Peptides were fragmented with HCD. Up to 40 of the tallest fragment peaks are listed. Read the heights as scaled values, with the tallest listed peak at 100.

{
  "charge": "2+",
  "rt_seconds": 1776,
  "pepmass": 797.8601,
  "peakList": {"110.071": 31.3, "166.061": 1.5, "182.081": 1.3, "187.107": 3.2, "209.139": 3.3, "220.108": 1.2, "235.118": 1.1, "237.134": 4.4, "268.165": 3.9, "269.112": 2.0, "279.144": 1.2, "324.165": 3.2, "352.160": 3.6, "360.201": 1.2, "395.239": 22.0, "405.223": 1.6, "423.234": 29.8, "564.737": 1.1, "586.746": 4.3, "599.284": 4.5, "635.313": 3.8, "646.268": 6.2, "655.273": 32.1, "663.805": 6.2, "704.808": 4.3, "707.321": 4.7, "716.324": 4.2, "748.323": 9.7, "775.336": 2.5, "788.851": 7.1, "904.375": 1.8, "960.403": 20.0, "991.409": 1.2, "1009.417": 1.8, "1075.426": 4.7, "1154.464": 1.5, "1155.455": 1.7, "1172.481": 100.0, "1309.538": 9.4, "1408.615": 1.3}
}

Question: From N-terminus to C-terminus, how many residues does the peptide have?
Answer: It contains 13 residues.

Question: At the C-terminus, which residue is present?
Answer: It is tyrosine (Y).

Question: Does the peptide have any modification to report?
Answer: Nope.

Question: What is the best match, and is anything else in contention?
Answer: VSVHPDYRQDESY (prob. 99%)

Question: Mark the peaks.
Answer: 110.071 imm(H); 182.081 y1; 187.107 b2; 209.139 internal VH-CO; 235.118 internal HP; 237.134 internal VH; 268.165 b3-H2O; 269.112 y2; 324.165 internal SVH; 395.239 a4; 405.223 b4-H2O; 423.234 b4; 586.746 y9²⁺; 599.284 b10²⁺; 635.313 b6; 646.268 y10-H2O²⁺; 655.273 y10²⁺; 663.805 b11²⁺; 704.808 y11²⁺; 707.321 b12²⁺; 748.323 y12²⁺; 775.336 internal PDYRQD; 788.851 precursor-H2O²⁺; 960.403 y7; 1075.426 y8; 1154.464 y9-H2O; 1155.455 y9-NH3; 1172.481 y9; 1309.538 y10; 1408.615 y11